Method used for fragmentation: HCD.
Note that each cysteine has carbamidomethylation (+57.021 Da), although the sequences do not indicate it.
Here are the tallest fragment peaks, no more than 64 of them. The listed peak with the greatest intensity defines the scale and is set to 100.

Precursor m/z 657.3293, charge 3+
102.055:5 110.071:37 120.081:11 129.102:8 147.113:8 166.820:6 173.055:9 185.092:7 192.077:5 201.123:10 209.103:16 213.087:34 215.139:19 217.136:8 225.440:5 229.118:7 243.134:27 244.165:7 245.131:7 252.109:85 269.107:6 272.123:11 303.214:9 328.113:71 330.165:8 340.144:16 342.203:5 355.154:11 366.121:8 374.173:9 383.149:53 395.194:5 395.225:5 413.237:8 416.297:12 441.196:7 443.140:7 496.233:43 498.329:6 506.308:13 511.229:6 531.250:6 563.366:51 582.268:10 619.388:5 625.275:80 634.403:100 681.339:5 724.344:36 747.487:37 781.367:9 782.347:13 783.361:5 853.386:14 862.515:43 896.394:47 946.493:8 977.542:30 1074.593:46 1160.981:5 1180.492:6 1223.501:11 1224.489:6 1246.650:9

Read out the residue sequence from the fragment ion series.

The precursor ion at m/z 657.3293 carries charge 3+, so its neutral mass is 1968.966 Da.

y series | from C-terminus | start H2O + H+ (19.018):
y1 147.113: +128.095 = K
y2 303.214: +156.101 = R
y3 416.297: +113.083 = L/I
y4 563.366: +147.069 = F
y5 634.403: +71.037 = A
y6 747.487: +113.084 = L/I
y7 862.515: +115.028 = D
y8 977.542: +115.027 = D
y9 1074.593: +97.051 = P
y11 1246.650: +172.057 = maybe D + G; order not shown
From the final y ion to the whole peptide (MH+): 723.32 = a gap (residues unknown)

b series from the N-terminal end, starting value H+ (1.007):
b2 252.109: +251.102 = maybe H + N; order not shown
b3 383.149: +131.040 = M
b4 496.233: +113.084 = L/I
b5 625.275: +129.042 = E
b6 724.344: +99.069 = V
b7 781.367: +57.023 = G
b8 896.394: +115.027 = D
b? 1223.501: +327.107 = a gap (residues unknown)

That gives [gap 251.102]MLEVGDPDDLAFLRK; these steps do not settle the rest. Leu and Ile weigh the same, so both are written L.

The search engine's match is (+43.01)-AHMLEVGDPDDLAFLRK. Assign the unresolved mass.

251.102: (+43.01)-AH, 251.102 by calculation
Peptide mass: 1968.973 Da (calculated).

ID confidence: near certain
Annotated peaks:
147.113: y1
303.214: y2
416.297: y3
563.366: y4
634.403: y5
747.487: y6
862.515: y7
977.542: y8
1074.593: y9
1246.650: y11
252.109: b2
383.149: b3
192.077: b3^2+
496.233: b4
625.275: b5
724.344: b6
781.367: b7
896.394: b8
1223.501: b11
129.102: y1-H2O
355.154: a3
173.055: int GD
185.092: int DP-CO
201.123: int EV-CO
213.087: int DP
215.139: int LE-CO
217.136: int ML-CO
229.118: int EV
243.134: int LE
245.131: int ML
269.107: int HM
272.123: int VGD
328.113: int DPD
342.203: int LEV
374.173: int MLE
441.196: int PDDL
443.140: int DPDD
511.229: int HMLE
102.055: immonium E
110.071: immonium H
120.081: immonium F